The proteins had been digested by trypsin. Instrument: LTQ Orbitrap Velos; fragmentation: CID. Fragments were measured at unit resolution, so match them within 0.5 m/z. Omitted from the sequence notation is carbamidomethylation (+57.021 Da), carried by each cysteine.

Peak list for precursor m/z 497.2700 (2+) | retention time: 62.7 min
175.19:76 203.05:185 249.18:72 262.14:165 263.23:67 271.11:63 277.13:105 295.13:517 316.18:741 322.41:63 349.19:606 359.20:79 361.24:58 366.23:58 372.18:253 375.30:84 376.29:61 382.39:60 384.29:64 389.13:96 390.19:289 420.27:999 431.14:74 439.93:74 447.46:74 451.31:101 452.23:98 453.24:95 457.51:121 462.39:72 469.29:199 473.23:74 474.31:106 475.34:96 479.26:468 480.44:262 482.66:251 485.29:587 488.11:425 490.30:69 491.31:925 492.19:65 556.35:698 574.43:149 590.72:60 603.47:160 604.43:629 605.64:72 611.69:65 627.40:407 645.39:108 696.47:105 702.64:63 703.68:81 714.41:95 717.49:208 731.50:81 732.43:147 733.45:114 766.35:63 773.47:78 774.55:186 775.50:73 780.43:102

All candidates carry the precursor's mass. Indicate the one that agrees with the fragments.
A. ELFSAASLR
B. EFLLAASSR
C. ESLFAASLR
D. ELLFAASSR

B: EFLLAASSR. The number of matched b and y ions is 5 for A, 13 for B, 3 for C and 9 for D.

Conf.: 0.99
Peak identities: 175.19 -> y1; 249.18 -> a2; 262.14 -> y2; 277.13 -> b2; 349.19 -> y3; 372.18 -> b3-H2O; 390.19 -> b3; 420.27 -> y4; 473.23 -> y5-H2O; 474.31 -> y5-NH3; 485.29 -> b4-H2O; 488.11 -> p-H2O²⁺; 491.31 -> y5; 492.19 -> y5 M+1; 556.35 -> b5-H2O; 574.43 -> b5; 604.43 -> y6; 627.40 -> b6-H2O; 645.39 -> b6; 714.41 -> b7-H2O; 717.49 -> y7; 732.43 -> b7